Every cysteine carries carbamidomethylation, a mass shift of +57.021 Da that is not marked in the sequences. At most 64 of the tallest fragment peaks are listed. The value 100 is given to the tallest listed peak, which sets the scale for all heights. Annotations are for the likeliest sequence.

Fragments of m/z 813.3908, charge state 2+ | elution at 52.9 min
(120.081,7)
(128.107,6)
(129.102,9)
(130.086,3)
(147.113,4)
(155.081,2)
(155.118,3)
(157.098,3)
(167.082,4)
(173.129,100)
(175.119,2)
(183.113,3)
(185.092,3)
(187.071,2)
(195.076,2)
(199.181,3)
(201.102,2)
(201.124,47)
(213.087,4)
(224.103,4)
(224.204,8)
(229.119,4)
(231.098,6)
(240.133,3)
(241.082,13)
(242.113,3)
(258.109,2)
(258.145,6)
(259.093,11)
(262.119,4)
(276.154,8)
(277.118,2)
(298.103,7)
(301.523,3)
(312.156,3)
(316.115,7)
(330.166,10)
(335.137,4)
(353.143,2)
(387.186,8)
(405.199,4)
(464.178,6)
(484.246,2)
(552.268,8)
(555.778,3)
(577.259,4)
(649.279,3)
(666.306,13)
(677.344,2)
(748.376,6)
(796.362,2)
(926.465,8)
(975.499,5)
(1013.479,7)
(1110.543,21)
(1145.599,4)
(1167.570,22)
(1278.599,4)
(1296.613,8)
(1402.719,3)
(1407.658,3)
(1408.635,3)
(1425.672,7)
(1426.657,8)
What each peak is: 147.113 (y1 +K); 276.154 (y2 +E); 405.199 (y3 +E); 552.268 (y4 +F); 666.306 (y5 +N); 926.465 (y7 +LF); 1110.543 (y9 +PS); 555.778 (y9^2+); 1167.570 (y10 +G); 1296.613 (y11 +E); 201.124 (b2 +TV); 330.166 (b3 +E); 129.102 (y1-18); 130.086 (y1-17); 258.145 (y2-18); 387.186 (y3-18); 649.279 (y5-17); 1278.599 (y11-18); 1408.635 (y12-17); 183.113 (b2-18); 312.156 (b3-18); 173.129 (a2); 155.081 (int(GP)); 157.098 (int(PS-28)); 167.082 (int(PS-18)); 185.092 (int(PS)); 187.071 (int(EG)); 224.103 (int(GPS-18)); 229.119 (int(VE)); 231.098 (int(EE-28)); 241.082 (int(EE-18)); 242.113 (int(GPS)); 259.093 (int(EE)); 262.119 (int(FN)); 277.118 (int(FE)); 298.103 (int(EEG-18)); 316.115 (int(EEG)); 120.081 (Imm-F)
Candidate peptides:
  TVEEGPSLFNFEEK 99%
Theoretical neutral mass: 1624.7621 Da | Mass error: +3.1 ppm | Bonds covered: 10 of 13 | Protein's organism: Streptomyces peucetius | Neutral mass: 1624.767 Da

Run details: The material is from Streptomyces peucetius subsp. caesius. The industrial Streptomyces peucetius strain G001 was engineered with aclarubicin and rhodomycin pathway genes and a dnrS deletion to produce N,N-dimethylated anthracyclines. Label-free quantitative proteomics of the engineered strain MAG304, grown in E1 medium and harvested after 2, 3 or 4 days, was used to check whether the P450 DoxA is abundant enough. Protease used: trypsin. MS/MS on Q Exactive HF, fragmentation by HCD.